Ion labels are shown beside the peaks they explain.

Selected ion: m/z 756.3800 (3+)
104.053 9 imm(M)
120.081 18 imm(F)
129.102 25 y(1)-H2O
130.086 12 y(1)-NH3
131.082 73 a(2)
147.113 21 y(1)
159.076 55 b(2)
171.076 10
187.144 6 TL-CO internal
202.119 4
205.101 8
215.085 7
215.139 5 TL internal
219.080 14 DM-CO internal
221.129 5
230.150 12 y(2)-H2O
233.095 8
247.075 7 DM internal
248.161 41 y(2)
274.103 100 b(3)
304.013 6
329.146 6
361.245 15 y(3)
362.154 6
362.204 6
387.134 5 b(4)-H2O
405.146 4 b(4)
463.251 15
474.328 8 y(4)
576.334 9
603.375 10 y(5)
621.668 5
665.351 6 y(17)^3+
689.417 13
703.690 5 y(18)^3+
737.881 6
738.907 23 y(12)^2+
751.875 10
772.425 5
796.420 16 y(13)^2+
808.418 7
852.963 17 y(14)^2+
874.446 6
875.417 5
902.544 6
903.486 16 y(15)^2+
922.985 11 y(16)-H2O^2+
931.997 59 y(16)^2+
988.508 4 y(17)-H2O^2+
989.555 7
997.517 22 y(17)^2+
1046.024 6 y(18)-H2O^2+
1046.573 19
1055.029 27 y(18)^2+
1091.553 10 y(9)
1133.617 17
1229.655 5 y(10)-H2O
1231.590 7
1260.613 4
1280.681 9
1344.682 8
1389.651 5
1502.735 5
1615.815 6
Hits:
* SADMGTLDTKRPEFDELLTK 99%
Molecular formula: C97H159N25O35S
Monoisotopic mass: 2266.1151 Da
Explained intensity: 74%
Bond coverage: 13 of 19
From protein: 2-methylcitrate dehydratase (prpD, A0AAI8MPE0)
Neutral mass: 2266.118 Da
Likely also present: MTFSGSNVLITGASK, 2+, precursor 756.89. Ions: b(2) 233.10, y(4) 362.20, y(5) 463.25, y(6) 576.33, y(7) 689.42, y(12) 1133.62, y(13) 1280.68

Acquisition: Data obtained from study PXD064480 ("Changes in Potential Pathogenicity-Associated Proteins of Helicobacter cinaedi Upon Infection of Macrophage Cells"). The biological source of the sample is Helicobacter cinaedi CCUG 18818 = ATCC BAA-847. Experimental condition: strain: ATCC BAA-847. The protein sample was treated with trypsin for digestion. Note that the instrument was Q Exactive HF.